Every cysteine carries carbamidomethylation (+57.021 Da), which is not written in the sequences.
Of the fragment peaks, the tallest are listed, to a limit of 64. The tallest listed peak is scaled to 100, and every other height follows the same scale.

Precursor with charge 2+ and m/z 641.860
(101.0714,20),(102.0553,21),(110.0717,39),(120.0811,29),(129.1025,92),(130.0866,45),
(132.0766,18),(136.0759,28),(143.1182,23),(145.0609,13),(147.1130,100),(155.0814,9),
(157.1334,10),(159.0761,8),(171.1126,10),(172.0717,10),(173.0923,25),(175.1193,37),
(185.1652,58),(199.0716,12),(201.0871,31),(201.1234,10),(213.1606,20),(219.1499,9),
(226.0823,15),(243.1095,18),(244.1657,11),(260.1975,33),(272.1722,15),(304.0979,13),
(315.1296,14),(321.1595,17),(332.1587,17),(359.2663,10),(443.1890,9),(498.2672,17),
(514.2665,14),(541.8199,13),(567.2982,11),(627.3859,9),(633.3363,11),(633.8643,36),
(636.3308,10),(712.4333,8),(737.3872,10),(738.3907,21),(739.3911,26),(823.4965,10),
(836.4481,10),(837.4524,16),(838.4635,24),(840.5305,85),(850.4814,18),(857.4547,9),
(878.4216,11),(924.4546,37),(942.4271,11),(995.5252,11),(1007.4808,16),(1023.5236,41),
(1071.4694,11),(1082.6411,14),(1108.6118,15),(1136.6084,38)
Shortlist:
1. AENQPIRDVLK (99%)
Mods: none; Theoretical neutral mass: 1281.7041 Da; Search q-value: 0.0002; From protein: Leucine-rich PPR motif-containing protein, mitochondrial (LRPPRC, P42704); Position in protein: 673-683; Organism: Homo sapiens; Precursor neutral mass: 1281.705 Da
Peaks accounted for: immonium Q = 101.0714, immonium E = 102.0553, y(1)-H2O = 129.1025, y(1)-NH3 = 130.0866, y(1) = 147.1130, a(2) = 173.0923, b(2) = 201.0871, y(2) = 260.1975, b(3) = 315.1296, y(3) = 359.2663, b(4) = 443.1890, y(9) 2+ = 541.8199, y(7) = 840.5305, b(8) = 924.4546, a(9) = 995.5252, b(9) = 1023.5236, y(9) = 1082.6411, a(10) = 1108.6118, b(10) = 1136.6084

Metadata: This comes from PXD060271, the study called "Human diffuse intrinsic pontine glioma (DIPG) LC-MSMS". Material from Homo sapiens was analysed. Experimental condition: material: cells; extract: anti-Flag immunoprecipitation. Cleaved with trypsin. How were the spectra acquired? On Q Exactive HF, using HCD.